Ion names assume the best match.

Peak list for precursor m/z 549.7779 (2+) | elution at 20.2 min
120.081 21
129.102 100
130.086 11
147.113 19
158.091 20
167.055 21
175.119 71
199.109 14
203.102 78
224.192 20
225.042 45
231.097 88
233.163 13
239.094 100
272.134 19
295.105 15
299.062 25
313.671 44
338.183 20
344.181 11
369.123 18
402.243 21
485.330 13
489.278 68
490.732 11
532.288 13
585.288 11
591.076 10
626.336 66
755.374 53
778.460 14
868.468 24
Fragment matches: y1 (175.12); y4 (402.24); y5 (489.28); y6 (626.34); y6(2+) (313.67); y7 (755.37); y8 (868.47); b2 (231.10); b3 (344.18); y1-NH3 (158.09); a2 (203.10)
Suggested sequence: TELEHSGIGR (near certain, 99%)
Modified residues: none
Calculated mass: 1097.5465 Da
Backbone bonds with an ion: 6 of 9
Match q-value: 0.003
Source protein: Serine/threonine-protein kinase mTOR (Mtor, Q9JLN9)
Organism: Mus musculus
Measured neutral mass: 1097.541 Da
Order taken from the database: T1-E2, G7-G9

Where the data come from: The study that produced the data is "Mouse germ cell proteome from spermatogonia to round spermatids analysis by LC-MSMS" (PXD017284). The sample was obtained from Mus musculus. Conditions of this sample: material: male germ cells; fraction: fraction 5. The protease used was trypsin. Which instrument and fragmentation? Q Exactive HF and HCD.